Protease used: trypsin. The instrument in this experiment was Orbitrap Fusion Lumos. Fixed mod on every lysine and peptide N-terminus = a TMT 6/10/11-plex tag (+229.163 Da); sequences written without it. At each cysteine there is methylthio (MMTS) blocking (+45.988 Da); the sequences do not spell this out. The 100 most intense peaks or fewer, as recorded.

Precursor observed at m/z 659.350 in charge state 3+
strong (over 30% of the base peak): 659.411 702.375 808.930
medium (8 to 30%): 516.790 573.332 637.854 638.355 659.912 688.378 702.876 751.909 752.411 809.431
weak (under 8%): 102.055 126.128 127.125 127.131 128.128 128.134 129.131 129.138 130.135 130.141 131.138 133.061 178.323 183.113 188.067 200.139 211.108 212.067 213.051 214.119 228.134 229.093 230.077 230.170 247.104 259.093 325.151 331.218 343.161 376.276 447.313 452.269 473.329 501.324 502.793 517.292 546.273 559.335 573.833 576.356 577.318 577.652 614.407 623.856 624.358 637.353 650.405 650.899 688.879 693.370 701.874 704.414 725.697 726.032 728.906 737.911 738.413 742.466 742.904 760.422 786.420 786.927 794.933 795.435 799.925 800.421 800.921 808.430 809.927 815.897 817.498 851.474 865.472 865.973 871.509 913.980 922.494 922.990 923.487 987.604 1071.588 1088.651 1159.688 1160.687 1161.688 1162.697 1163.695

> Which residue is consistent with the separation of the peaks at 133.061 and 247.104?
The gap amounts to 114.043; the matching residue is asparagine (N) at residue mass 114.043.

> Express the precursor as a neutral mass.
The value is 1975.028 Da, the product of (m/z − 1.00728) and 3.

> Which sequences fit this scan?
SNDKELEEVNLNN
Assignment confidence: 0.99

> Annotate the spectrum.
133.061 → y1
247.104 → y2
546.273 → b3
452.269 → b4++
516.790 → b5++
573.332 → b6++
637.854 → b7++
702.375 → b8++
751.909 → b9++
808.930 → b10++
865.472 → b11++
922.494 → b12++
229.093 → y2-H2O
230.077 → y2-NH3
343.161 → y3-NH3
693.370 → b8-H2O++
742.904 → b9-H2O++
799.925 → b10-H2O++
800.421 → b10-NH3++
913.980 → b12-NH3++
200.139 → int NL-CO
214.119 → int VN
228.134 → int NL
259.093 → int EE
102.055 → immonium E
230.170 → whole tag
126.128 → reporter ion
127.125 → reporter ion
127.131 → reporter ion
128.128 → reporter ion
128.134 → reporter ion
129.131 → reporter ion
129.138 → reporter ion
130.135 → reporter ion
130.141 → reporter ion
131.138 → reporter ion
517.292 → b5++ iso1
573.833 → b6++ iso1
638.355 → b7++ iso1
702.876 → b8++ iso1
752.411 → b9++ iso1
800.921 → b10-NH3++ iso1
809.431 → b10++ iso1
809.927 → b10++ iso2
865.973 → b11++ iso1
922.990 → b12++ iso1
923.487 → b12++ iso2

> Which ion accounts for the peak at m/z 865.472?
That peak, m/z 865.472, is b11++: the first 11 residues (SNDKELEEVNL), charge 2+.